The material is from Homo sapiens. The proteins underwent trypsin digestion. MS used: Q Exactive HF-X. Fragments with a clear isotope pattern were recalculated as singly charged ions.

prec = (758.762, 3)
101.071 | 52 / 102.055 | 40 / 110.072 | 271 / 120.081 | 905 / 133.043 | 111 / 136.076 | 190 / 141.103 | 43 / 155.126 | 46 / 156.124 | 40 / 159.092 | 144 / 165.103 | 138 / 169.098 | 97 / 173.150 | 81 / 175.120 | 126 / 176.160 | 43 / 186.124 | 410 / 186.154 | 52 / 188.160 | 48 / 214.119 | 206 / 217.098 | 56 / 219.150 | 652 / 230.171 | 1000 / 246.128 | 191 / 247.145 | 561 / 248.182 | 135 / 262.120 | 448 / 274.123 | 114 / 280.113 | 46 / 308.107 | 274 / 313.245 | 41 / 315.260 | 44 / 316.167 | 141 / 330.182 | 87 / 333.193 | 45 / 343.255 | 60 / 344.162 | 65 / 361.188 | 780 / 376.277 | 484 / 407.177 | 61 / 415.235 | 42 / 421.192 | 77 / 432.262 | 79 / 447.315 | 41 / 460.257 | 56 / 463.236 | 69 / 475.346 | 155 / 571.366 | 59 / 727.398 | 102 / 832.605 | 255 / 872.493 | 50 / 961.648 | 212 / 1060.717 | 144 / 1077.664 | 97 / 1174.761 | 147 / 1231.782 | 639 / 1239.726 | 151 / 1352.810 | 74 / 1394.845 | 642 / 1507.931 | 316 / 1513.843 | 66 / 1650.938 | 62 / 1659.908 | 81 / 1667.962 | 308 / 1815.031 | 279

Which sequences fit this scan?
VFNVFC(cam)LYGNVEK(tmt)VK(tmt)
Confidence in the match: 0.99

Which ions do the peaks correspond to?
376.277 -> y_1; 475.346 -> y_2; 832.605 -> y_3; 961.648 -> y_4; 1060.717 -> y_5; 1174.761 -> y_6; 1231.782 -> y_7; 1394.845 -> y_8; 1507.931 -> y_9; 1667.962 -> y_10; 1815.031 -> y_11; 247.145 -> b_2; 361.188 -> b_3; 460.257 -> b_4; 1650.938 -> y_10-NH3; 344.162 -> b_3-NH3; 219.150 -> a_2; 333.193 -> a_3; 432.262 -> a_4; 186.124 -> int(NV-CO); 214.119 -> int(NV); 246.128 -> int(C(cam)L-CO); 262.120 -> int(FN); 274.123 -> int(C(cam)L); 280.113 -> int(FC(cam)-CO); 308.107 -> int(FC(cam)); 407.177 -> int(VFC(cam)); 421.192 -> int(FC(cam)L); 102.055 -> E immonium; 120.081 -> F immonium; 133.043 -> C(cam) immonium; 136.076 -> Y immonium; 230.171 -> whole tag

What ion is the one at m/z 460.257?
m/z 460.257 corresponds to b_4, i.e. the first 4 residues (VFNV), charge 1+.

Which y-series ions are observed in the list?
y1, y2, y3, y4, y5, y6, y7, y8, y9, y10 and y11.

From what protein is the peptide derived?
Heterogeneous nuclear ribonucleoprotein L (HNRNPL, P14866), residues 399 to 413.